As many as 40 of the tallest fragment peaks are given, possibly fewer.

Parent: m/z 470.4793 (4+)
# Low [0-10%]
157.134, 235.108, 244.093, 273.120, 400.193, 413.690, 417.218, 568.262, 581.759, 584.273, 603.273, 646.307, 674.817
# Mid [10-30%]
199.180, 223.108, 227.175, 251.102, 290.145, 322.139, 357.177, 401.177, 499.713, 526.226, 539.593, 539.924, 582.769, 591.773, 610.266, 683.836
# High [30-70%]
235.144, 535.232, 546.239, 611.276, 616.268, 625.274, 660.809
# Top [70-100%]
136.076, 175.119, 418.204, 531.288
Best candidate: YVSYALLAGDASVLQDR with a calcium ion in place of two protons (+37.947 Da); the site is not settled
Match probability: 90%
Competing matches: none close
Observed mass: 1877.888 Da
Peak assignments: 136.076 immonium Y; 175.119 y1; 199.180 internal-LL-CO; 223.108 internal-SY-CO; 227.175 internal-LL; 235.108 internal-YA; 235.144 a2; 244.093 internal-QD; 251.102 internal-SY; 273.120 y2-NH3; 290.145 y2; 322.139 internal-SYA; 357.177 internal-LQD; 400.193 y3-H2O; 401.177 y3-NH3; 418.204 y3; 499.713 y9²⁺; 526.226 y10-H2O²⁺; 531.288 y4; 535.232 y10²⁺; 582.769 y11-H2O²⁺; 584.273 b5; 591.773 y11²⁺; 683.836 y13²⁺

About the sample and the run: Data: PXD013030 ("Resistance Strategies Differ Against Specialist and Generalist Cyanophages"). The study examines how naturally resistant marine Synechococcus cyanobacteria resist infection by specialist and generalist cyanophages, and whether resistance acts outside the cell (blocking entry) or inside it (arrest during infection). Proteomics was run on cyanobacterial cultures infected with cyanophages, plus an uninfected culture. Conditions of this sample: organism: Synechococcus; treatment: cyanophage infection. Protease for the digest: trypsin. Mass spectrometer: Q Exactive. Fragmentation method: HCD.